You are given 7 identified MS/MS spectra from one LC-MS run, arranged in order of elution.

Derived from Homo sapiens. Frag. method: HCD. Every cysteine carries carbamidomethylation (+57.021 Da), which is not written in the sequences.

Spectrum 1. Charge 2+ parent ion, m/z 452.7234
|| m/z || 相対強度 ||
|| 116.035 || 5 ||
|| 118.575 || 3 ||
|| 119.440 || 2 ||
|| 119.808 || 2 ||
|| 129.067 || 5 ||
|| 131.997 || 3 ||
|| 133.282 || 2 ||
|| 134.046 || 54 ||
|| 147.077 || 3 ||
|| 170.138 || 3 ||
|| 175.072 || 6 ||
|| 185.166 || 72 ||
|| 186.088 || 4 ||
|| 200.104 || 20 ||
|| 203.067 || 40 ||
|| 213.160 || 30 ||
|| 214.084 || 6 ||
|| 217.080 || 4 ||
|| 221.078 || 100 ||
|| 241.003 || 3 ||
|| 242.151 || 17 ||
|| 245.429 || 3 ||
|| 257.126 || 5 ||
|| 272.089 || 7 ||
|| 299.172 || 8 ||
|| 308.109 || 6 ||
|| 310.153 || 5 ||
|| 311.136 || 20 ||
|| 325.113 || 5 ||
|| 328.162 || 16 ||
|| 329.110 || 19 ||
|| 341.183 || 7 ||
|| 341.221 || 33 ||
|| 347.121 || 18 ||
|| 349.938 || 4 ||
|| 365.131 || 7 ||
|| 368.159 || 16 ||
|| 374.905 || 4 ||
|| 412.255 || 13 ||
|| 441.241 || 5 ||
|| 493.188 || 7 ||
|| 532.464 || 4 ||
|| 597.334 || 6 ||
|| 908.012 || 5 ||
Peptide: VLQAQGSSD
Match confidence: confident
Modifications: none; Monoisotopic mass: 903.4298 Da; Share of listed intensity explained: 76%; Backbone bonds with an ion: 7 of 8; Source protein: Mitochondrial import receptor subunit TOM34 (TOMM34, Q15785)
Interpreted peaks:
y1-H2O 116.035
y1 134.046
int SS-CO 147.077
int SS 175.072
a2 185.166
int QG 186.088
int QA 200.104
y2-H2O 203.067
b2 213.160
y2 221.078
int LQ 242.151
int AQG 257.126
y3 308.109
int QAQ 328.162
b3 341.221
y4-H2O 347.121
y4 365.131
b4 412.255
y5 493.188
b6 597.334

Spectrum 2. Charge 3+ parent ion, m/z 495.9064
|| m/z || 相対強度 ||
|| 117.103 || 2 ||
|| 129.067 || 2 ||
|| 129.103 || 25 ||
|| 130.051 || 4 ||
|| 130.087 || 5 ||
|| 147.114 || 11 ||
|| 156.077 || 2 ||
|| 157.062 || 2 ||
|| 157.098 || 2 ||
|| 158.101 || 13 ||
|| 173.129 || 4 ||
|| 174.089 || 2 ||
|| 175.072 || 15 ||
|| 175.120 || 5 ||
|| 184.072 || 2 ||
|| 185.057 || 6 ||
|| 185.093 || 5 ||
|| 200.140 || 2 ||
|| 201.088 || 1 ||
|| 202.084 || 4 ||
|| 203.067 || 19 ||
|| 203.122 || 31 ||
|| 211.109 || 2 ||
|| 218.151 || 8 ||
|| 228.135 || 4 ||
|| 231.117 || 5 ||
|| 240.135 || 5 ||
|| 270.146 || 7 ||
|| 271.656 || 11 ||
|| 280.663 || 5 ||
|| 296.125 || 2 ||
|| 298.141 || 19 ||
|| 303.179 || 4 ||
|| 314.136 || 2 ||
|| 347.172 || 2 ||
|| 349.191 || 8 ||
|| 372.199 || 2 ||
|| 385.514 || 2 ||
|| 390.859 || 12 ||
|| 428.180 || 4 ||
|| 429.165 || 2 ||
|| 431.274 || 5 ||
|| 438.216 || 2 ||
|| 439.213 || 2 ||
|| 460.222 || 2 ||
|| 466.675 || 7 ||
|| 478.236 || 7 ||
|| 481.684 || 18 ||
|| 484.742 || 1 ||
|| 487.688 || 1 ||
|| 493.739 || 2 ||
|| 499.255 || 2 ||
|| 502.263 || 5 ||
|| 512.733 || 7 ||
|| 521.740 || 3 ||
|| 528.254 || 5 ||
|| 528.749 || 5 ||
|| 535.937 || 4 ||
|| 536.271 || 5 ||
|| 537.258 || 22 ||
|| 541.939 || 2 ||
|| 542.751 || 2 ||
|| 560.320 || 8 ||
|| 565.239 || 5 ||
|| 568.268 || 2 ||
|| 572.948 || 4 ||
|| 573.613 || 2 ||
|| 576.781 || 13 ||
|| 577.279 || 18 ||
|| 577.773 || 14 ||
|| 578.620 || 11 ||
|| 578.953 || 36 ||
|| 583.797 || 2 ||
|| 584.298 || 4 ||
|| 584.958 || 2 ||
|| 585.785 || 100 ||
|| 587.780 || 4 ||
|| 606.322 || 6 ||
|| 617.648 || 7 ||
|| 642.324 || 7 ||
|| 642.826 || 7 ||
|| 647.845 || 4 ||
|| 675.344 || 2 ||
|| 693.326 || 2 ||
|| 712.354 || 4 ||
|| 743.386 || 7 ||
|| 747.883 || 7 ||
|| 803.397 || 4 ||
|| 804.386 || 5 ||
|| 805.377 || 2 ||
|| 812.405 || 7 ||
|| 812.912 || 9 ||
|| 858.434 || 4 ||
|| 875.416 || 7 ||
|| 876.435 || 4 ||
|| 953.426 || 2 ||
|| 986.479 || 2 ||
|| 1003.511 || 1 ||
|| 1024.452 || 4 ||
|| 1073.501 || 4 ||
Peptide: N[+0.9840]SLPSENHKEMAK
Match confidence: confident
Modifications: deamidation on N1; Monoisotopic mass: 1484.6929 Da; Share of listed intensity explained: 51%; Backbone bonds with an ion: 10 of 12; Source protein: Mitochondrial import receptor subunit TOM34 (TOMM34, Q15785)
Interpreted peaks:
y1-H2O 129.103
y1-NH3 130.087
y1 147.114
int PS-CO 157.098
a2 175.072
b2-H2O 185.057
int PS 185.093
y2-H2O 200.140
b2 203.067
y2 218.151
int PSE-H2O 296.125
b3-H2O 298.141
int PSE 314.136
y3 349.191
y6 2+ 372.199
y10 3+ 390.859
int PSEN 428.180
y4-H2O 460.222
y4 478.236
y8-H2O 2+ 484.742
y8 2+ 493.739
y9-H2O 2+ 528.254
y9-NH3 2+ 528.749
y9 2+ 537.258
int PSENH 565.239
y10-H2O 2+ 576.781
y10-NH3 2+ 577.279
y10 2+ 585.785
y5 606.322
y11 2+ 642.324
y11 2+ iso1 642.826
y6 743.386
y8 986.479
y9 1073.501

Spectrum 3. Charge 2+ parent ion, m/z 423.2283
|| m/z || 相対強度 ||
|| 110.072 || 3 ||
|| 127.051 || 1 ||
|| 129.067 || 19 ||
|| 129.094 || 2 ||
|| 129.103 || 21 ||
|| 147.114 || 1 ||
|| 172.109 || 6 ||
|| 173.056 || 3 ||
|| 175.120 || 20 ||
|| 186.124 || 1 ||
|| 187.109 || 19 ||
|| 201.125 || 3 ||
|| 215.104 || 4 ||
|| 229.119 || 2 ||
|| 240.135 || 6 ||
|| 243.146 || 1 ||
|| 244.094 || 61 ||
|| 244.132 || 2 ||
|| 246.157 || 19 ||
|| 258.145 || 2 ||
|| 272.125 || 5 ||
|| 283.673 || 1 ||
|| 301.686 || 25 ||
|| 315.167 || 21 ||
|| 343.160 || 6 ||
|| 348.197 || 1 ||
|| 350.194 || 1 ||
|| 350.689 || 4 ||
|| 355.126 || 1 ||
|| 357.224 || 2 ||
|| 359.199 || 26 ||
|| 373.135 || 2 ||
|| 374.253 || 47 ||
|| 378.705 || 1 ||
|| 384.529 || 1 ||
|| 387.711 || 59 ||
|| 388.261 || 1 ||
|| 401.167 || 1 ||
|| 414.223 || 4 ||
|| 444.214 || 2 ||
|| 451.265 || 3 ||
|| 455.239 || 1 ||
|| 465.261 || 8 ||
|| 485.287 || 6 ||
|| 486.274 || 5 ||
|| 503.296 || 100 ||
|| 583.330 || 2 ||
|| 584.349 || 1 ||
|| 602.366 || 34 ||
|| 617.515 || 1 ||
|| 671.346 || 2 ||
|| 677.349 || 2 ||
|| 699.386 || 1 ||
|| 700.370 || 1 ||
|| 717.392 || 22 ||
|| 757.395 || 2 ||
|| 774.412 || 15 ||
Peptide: AGDVEKAR
Match confidence: confident
Modifications: none; Monoisotopic mass: 844.4403 Da; Share of listed intensity explained: 90%; Backbone bonds with an ion: 7 of 7; Source protein: Mitochondrial import receptor subunit TOM34 (TOMM34, Q15785)
Interpreted peaks:
b2 129.067
int GD 173.056
y1 175.120
int DV-CO 187.109
int VE-CO 201.125
int DV 215.104
int VE 229.119
int EK-H2O 240.135
y4-H2O 2+ 243.146
b3 244.094
y2 246.157
int EK 258.145
int GDV 272.125
y5 2+ 301.686
a4 315.167
b4 343.160
y6-H2O 2+ 350.194
y6-NH3 2+ 350.689
y3-NH3 357.224
y6 2+ 359.199
y3 374.253
y7-H2O 2+ 378.705
y7 2+ 387.711
int GDVE 401.167
precursor-H2O 2+ 414.223
y4-H2O 485.287
y4-NH3 486.274
y4 503.296
y5-H2O 584.349
y5 602.366
b7 671.346
y6-H2O 699.386
y6-NH3 700.370
y6 717.392
y7-NH3 757.395
y7 774.412

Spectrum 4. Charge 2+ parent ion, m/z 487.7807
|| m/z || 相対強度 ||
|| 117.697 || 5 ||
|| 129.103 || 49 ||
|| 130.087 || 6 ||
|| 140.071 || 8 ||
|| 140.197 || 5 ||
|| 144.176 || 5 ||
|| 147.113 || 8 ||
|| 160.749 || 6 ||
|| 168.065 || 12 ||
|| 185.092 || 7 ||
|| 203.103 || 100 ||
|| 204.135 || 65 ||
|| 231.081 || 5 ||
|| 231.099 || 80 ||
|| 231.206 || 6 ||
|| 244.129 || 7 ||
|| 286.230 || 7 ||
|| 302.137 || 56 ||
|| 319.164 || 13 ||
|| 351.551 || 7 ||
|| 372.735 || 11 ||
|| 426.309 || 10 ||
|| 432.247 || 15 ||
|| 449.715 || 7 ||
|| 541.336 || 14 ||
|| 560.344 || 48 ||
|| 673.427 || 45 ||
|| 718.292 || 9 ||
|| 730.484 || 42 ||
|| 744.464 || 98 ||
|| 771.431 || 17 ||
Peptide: TEALKLDGK
Match confidence: confident
Modifications: none; Monoisotopic mass: 973.5444 Da; Share of listed intensity explained: 80%; Backbone bonds with an ion: 7 of 8; Source protein: Mitochondrial import receptor subunit TOM34 (TOMM34, Q15785)
Interpreted peaks:
y1-H2O 129.103
y1-NH3 130.087
y1 147.113
a2 203.103
y2 204.135
b2 231.099
b3 302.137
y3 319.164
y7 2+ 372.735
int ALKL 426.309
y4 432.247
y5 560.344
y6 673.427
y7 744.464
b7 771.431

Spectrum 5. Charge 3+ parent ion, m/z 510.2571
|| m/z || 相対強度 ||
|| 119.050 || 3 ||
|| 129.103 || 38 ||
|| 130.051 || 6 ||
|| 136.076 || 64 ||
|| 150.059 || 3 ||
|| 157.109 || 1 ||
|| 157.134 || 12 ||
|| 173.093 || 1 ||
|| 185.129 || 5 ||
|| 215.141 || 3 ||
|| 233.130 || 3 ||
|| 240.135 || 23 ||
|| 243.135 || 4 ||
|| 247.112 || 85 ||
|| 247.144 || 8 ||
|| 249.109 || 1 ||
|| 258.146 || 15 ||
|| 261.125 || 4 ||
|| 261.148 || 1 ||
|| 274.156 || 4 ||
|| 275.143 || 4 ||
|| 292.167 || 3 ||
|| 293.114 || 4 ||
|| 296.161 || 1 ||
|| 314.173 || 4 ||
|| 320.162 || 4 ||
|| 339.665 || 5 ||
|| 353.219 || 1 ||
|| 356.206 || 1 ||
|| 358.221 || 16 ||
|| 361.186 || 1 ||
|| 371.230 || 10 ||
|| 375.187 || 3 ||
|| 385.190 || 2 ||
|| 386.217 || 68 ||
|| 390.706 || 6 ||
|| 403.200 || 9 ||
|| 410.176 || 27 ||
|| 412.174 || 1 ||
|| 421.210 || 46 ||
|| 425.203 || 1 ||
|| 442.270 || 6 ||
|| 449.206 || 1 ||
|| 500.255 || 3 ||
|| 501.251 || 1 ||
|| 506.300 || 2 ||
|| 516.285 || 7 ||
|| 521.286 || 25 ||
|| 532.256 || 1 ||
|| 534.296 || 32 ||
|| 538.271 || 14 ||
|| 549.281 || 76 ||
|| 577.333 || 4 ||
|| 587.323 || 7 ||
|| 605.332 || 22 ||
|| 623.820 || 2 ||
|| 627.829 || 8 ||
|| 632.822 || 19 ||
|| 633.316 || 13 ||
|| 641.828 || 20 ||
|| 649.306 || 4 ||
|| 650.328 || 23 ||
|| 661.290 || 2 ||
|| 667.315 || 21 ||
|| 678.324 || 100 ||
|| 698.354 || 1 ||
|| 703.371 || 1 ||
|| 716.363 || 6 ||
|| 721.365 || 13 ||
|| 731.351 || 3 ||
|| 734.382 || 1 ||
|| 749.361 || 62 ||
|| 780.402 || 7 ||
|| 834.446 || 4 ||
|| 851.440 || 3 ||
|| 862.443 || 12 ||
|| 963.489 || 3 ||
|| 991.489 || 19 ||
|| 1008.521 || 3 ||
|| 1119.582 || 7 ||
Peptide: RASAYEALEKYPM
Match confidence: confident
Modifications: none; Monoisotopic mass: 1527.7392 Da; Share of listed intensity explained: 86%; Backbone bonds with an ion: 9 of 12; Source protein: Mitochondrial import receptor subunit TOM34 (TOMM34, Q15785)
Interpreted peaks:
imm. Y 136.076
y1 150.059
int AL-CO 157.134
int AL 185.129
int LE-CO 215.141
int EK-H2O 240.135
int LE 243.135
y2 247.112
int EK 258.146
y4-NH3 2+ 261.125
b5 2+ 275.143
int KY 292.167
int YE 293.114
int EAL-H2O 296.161
int EAL 314.173
b6 2+ 339.665
int LEK-H2O 353.219
a4 358.221
int LEK 371.230
b7 2+ 375.187
b4 386.217
y6 2+ 390.706
int EKY-H2O 403.200
y3 410.176
int EKY 421.210
int ALEK 442.270
a5 521.286
b5-NH3 532.256
int LEKY 534.296
y4 538.271
b5 549.281
b11-H2O 2+ 632.822
b11-NH3 2+ 633.316
b11 2+ 641.828
y5-H2O 649.306
a6 650.328
b6-NH3 661.290
y5 667.315
b6 678.324
a7 721.365
b7-H2O 731.351
b7 749.361
y6 780.402
a8 834.446
y7 851.440
b8 862.443
a9 963.489
b9 991.489
b10 1119.582

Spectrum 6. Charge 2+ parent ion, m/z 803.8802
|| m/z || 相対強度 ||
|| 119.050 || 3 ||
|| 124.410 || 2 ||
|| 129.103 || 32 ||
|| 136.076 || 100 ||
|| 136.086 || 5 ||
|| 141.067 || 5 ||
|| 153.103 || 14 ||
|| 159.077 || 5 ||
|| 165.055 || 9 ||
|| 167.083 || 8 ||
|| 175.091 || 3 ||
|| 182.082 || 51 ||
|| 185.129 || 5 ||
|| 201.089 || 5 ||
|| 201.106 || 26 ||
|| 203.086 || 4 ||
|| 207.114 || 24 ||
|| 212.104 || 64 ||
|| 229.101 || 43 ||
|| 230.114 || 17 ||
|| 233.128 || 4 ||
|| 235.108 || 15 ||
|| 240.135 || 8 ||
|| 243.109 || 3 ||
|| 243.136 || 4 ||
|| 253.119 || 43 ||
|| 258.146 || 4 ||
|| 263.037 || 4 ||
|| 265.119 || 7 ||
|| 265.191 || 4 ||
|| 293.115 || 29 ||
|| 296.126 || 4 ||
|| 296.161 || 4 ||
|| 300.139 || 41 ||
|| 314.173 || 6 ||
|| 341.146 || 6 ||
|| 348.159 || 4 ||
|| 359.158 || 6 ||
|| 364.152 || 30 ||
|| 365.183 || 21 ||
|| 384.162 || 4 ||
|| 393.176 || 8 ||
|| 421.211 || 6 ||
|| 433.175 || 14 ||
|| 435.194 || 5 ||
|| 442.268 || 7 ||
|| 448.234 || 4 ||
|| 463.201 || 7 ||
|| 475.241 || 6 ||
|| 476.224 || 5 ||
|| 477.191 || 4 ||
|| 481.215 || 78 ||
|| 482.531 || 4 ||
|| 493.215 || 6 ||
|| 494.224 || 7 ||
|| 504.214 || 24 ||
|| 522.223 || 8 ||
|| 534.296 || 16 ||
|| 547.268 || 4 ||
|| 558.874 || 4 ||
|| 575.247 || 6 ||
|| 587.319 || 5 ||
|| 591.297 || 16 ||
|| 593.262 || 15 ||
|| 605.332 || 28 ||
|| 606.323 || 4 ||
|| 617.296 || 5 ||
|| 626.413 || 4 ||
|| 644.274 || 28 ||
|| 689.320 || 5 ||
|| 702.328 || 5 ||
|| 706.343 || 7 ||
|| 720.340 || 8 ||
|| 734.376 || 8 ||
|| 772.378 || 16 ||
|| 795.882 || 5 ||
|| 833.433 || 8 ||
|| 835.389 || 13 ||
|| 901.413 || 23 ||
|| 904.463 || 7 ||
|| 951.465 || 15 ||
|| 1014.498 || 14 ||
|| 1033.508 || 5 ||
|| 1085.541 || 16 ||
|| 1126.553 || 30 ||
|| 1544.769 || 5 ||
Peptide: ASAYEALEKYPMAY
Match confidence: confident
Modifications: none; Monoisotopic mass: 1605.7385 Da; Share of listed intensity explained: 74%; Backbone bonds with an ion: 12 of 13; Source protein: Mitochondrial import receptor subunit TOM34 (TOMM34, Q15785)
Interpreted peaks:
imm. Y 136.076
b2-H2O 141.067
b2 159.077
int MA-CO 175.091
y1 182.082
int AL 185.129
int EA 201.089
int PM-CO 201.106
int MA 203.086
b3-H2O 212.104
int PM 229.101
b3 230.114
y2-H2O 235.108
int EK-H2O 240.135
int LE 243.136
y2 253.119
int EK 258.146
int YE-CO 265.119
int YE 293.115
int EAL-H2O 296.161
int PMA 300.139
int EAL 314.173
int AYE 364.152
a4 365.183
y3 384.162
b4 393.176
int EKY 421.211
int ALEK 442.268
y4-H2O 463.201
y4 481.215
a5 494.224
b5-H2O 504.214
b5 522.223
int LEKY 534.296
b6-H2O 575.247
b6 593.262
y5 644.274
y11 2+ 689.320
b7 706.343
y6 772.378
b8 835.389
y7 901.413
y8 1014.498
y9 1085.541
b10 1126.553

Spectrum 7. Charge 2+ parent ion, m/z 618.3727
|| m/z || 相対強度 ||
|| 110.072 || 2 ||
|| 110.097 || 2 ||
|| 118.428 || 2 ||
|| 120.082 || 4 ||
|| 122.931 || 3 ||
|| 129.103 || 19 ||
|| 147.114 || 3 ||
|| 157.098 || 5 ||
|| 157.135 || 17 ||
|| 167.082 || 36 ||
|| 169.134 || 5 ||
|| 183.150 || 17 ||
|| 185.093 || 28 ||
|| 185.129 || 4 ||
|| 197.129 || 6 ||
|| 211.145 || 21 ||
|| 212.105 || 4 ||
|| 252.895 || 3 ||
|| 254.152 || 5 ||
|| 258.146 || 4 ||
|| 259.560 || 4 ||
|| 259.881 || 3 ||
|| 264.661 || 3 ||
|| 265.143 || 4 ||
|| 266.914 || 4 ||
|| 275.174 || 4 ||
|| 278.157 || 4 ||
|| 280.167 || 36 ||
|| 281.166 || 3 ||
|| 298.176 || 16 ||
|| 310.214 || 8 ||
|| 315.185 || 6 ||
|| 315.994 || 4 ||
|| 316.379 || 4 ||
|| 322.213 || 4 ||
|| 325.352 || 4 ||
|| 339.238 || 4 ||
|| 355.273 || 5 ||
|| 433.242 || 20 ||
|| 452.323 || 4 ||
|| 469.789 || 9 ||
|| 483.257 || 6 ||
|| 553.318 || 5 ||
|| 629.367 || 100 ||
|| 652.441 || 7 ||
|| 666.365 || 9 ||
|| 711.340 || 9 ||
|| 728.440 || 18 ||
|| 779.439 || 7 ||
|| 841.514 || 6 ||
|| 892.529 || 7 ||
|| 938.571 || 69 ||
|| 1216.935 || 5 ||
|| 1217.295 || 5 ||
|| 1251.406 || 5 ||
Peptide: PSIPLVPVSAQK
Match confidence: confident
Modifications: none; Monoisotopic mass: 1234.7285 Da; Share of listed intensity explained: 74%; Backbone bonds with an ion: 8 of 11; Source protein: Mitochondrial import receptor subunit TOM34 (TOMM34, Q15785)
Interpreted peaks:
y1-H2O 129.103
y1 147.114
a2 157.098
b2-H2O 167.082
int VP-CO 169.134
int IP-CO 183.150
b2 185.093
int VP 197.129
int IP 211.145
y2-NH3 258.146
y2 275.174
b3-H2O 280.167
b3 298.176
int PLV 310.214
y6 2+ 315.185
y4 433.242
y9 2+ 469.789
int PVSAQ 483.257
y6 629.367
y7 728.440
y8 841.514
y9 938.571